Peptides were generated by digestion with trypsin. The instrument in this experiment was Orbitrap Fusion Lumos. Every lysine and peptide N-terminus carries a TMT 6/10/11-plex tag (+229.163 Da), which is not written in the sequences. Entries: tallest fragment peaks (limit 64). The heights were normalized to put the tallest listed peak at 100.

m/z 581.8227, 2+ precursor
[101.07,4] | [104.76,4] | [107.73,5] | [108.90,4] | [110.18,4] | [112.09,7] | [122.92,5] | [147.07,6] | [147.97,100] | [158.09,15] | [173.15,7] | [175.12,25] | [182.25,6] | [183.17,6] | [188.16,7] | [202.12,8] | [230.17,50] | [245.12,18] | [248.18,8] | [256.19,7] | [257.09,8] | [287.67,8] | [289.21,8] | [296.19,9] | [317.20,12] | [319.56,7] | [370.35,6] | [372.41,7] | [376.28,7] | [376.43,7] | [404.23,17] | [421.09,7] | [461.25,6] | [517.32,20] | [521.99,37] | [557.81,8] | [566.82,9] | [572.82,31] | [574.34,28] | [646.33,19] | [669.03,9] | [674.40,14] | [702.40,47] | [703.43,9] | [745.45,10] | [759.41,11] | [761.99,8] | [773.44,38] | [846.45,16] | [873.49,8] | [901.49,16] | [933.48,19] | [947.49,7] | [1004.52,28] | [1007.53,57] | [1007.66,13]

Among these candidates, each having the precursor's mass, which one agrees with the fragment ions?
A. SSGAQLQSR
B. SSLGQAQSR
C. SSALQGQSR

Final answer: B, SSLGQAQSR. For the b and y ions, the match counts are 8 for A, 12 for B and 7 for C.

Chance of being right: 99%
Peak labels: 101.07: immonium Q | 112.09: immonium R-NH3 | 158.09: y1-NH3 | 175.12: y1 | 230.17: cleaved tag | 245.12: y2-NH3 | 289.21: a1 | 317.20: b1 | 404.23: b2 | 461.25: y4 | 517.32: b3 | 572.82: precursor-H2O++ | 574.34: b4 | 646.33: y6 | 674.40: a5 | 702.40: b5 | 745.45: a6 | 759.41: y7 | 773.44: b6 | 846.45: y8 | 873.49: a7 | 901.49: b7